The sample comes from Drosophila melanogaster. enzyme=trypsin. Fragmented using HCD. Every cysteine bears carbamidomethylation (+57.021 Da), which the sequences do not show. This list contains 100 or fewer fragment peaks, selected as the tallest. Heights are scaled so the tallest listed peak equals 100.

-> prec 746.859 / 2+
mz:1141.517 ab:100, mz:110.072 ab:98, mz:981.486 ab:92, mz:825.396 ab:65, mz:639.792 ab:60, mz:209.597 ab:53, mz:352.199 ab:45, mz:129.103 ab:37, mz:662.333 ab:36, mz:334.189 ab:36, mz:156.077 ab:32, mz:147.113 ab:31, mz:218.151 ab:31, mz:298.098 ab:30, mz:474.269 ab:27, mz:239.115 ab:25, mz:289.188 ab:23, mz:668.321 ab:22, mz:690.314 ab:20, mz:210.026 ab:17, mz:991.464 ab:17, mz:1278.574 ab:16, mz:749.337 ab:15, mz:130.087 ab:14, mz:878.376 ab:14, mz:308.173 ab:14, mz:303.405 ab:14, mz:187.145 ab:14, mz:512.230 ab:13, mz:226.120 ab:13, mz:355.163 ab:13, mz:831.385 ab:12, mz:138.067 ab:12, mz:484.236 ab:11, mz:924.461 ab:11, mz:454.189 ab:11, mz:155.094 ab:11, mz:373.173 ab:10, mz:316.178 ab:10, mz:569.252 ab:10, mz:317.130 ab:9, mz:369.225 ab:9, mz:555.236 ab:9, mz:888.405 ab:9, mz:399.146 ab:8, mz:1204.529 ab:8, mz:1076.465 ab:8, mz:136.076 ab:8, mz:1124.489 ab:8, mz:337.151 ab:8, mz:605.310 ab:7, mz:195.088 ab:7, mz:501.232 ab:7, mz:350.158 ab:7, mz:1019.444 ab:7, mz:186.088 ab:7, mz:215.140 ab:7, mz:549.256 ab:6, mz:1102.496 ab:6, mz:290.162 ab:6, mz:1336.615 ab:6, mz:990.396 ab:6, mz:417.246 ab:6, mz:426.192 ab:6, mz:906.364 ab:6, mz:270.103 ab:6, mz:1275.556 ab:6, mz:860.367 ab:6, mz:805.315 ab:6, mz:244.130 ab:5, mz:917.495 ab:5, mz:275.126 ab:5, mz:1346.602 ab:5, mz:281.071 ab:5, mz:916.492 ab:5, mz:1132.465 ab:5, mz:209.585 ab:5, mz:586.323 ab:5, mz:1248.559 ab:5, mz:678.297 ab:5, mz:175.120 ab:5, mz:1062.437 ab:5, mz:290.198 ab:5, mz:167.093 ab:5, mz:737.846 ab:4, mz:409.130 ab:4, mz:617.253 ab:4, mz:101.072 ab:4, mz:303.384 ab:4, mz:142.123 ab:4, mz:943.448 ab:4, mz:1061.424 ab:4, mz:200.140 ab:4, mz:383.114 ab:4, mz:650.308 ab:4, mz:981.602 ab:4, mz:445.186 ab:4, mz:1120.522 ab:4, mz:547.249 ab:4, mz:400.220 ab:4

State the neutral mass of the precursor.
The neutral mass is 1491.703 Da, from (m/z − 1.00728) × 2.

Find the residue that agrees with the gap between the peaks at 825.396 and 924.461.
The gap equals 99.065 and corresponds to valine (V), which has a residue mass of 99.068.

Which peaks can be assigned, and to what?
147.113: y1+ +K | 218.151: y2+ +A | 289.188: y3+ +A | 417.246: y4+ +Q | 474.269: y5+ +G | 605.310: y6+ +M | 662.333: y7+ +G | 825.396: y8+ +Y | 924.461: y9+ +V | 981.486: y10+ +G | 1141.517: y11+ +C | 1278.574: y12+ +H | 639.792: y12++ | 690.314: y13++ +T | 215.140: b2+ +IT | 352.199: b3+ +H | 512.230: b4+ +C | 569.252: b5+ +G | 668.321: b6+ +V | 831.385: b7+ +Y | 888.405: b8+ +G | 1019.444: b9+ +M | 1076.465: b10+ +G | 1204.529: b11+ +Q | 1275.556: b12+ +A | 1346.602: b13+ +A | 129.103: y1-H2O+ | 130.087: y1-NH3+ | 200.140: y2-H2O+ | 400.220: y4-NH3+ | 1124.489: y11-NH3+ | 334.189: b3-H2O+ | 650.308: b6-H2O+ | 187.145: a2+ | 484.236: a4+ | 737.846: precursor-H2O++ | 186.088: GQ internal | 239.115: TH internal | 270.103: HC-CO internal | 298.098: HC internal | 317.130: CGV internal | 399.146: THC internal | 454.189: HCGV internal | 101.072: immonium Q | 110.072: immonium H | 136.076: immonium Y

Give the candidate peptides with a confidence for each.
ITHCGVYGMGQAAK
Conf.: very strong, 99%